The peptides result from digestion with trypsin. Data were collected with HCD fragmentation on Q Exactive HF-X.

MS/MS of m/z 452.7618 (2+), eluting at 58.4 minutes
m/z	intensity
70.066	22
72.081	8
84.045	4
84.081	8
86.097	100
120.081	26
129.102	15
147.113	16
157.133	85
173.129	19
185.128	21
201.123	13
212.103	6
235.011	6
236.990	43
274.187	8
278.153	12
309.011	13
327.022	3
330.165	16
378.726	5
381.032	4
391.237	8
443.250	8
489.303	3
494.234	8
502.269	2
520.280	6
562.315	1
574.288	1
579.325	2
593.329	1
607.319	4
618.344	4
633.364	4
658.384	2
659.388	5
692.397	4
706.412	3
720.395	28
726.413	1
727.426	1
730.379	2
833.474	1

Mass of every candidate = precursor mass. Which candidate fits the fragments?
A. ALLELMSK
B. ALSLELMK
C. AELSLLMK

Answer: B

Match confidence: confident
Fragment ions:
- 84.045: immonium E-H2O
- 84.081: immonium K-NH3
- 86.097: immonium L/I
- 129.102: y(1)-H2O
- 147.113: y(1)
- 157.133: a(2)
- 173.129: internal LS-CO
- 185.128: b(2)
- 201.123: internal LS
- 278.153: y(2)
- 330.165: internal SLE
- 391.237: y(3)
- 443.250: internal LSLE
- 502.269: y(4)-H2O
- 520.280: y(4)
- 633.364: y(5)
- 720.395: y(6)
- 833.474: y(7)